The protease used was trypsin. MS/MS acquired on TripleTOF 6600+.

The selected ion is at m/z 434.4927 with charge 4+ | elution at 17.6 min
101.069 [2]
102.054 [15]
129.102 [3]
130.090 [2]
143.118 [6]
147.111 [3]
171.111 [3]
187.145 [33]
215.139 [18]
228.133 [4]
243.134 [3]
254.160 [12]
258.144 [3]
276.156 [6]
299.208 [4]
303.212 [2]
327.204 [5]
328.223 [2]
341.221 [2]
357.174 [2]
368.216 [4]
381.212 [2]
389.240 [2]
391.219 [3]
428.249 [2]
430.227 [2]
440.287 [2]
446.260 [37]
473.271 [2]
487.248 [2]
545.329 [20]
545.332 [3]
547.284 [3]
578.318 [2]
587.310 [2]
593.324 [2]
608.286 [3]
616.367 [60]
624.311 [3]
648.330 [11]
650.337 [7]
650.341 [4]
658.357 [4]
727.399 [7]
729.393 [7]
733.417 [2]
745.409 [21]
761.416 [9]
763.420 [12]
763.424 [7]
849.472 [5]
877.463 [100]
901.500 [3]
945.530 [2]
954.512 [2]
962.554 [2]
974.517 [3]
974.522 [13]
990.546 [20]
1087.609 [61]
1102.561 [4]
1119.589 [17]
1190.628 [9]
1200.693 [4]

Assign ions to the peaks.
- b8, 877.46
- y6, 616.37
- y4, 446.26
- y7, 745.41
- b9, 990.55
- y5, 545.33
- internal LE-CO, 215.14
- b10, 1119.59
- immonium E, 102.05
- b7, 763.42
- b2, 254.16
- b11, 1190.63
- y7-H2O, 727.40
- b6, 650.34
- y2, 276.16
- internal GL-CO, 143.12
- a8, 849.47
- b10-NH3, 1102.56
- internal LN, 228.13
- internal LE, 243.13
- y1-H2O, 129.10
- y1, 147.11
- internal GL, 171.11
- y2-H2O, 258.14
- b3, 391.22
- b8-H2O++, 430.23
- a9, 962.55
- y4-H2O, 428.25
- b11-NH3++, 587.31
- internal LNL, 341.22
- y3, 389.24
- internal NLE, 357.17

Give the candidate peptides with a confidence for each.
RPHTTGLNLEAVGLEK
ID confidence: 99%
Not ruled out: nothing close

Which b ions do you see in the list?
b2, b3, b6, b7, b8, b9, b10 and b11.

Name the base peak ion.
m/z 877.463 is assigned as b8, that is, the first 8 residues (RPHTTGLN), charge 1+.